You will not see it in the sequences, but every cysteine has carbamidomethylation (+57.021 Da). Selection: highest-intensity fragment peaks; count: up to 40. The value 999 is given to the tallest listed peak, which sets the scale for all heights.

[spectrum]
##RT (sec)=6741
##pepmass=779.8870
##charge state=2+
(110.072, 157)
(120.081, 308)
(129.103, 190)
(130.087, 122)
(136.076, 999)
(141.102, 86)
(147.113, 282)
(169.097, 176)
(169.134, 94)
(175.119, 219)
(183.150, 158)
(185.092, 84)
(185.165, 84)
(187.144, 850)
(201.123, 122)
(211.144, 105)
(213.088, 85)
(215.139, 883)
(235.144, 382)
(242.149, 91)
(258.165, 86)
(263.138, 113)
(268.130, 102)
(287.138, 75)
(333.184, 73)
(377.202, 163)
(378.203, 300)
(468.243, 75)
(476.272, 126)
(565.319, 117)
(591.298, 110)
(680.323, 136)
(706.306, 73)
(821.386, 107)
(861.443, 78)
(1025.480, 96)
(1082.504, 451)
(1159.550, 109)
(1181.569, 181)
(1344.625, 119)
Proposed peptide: TLYVGGFTEDVTEK (prob. 0.99)
PTMs: none
Calculated mass: 1557.7563 Da
Intensity explained: 72%
Species: Caenorhabditis elegans
Observed mass: 1557.759 Da
Peak annotations:
ion	m/z
immonium F	120.081
y1-H2O	129.103
y1-NH3	130.087
immonium Y	136.076
y1	147.113
a2	187.144
int. VT	201.123
b2	215.139
int. YV-CO	235.144
int. YV	263.138
y3	377.202
b3	378.203
y4	476.272
y5	591.298
y7	821.386
y9	1025.480
y10	1082.504
y11	1181.569
y12	1344.625

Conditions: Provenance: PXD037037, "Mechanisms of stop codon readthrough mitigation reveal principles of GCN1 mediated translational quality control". Species listed for the study: Caenorhabditis elegans and Homo sapiens. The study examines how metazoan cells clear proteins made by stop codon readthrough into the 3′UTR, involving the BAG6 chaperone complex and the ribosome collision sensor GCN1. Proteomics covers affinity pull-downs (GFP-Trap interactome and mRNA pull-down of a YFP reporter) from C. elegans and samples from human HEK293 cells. Digested with trypsin. Instrument and fragmentation method: Q Exactive HF, HCD.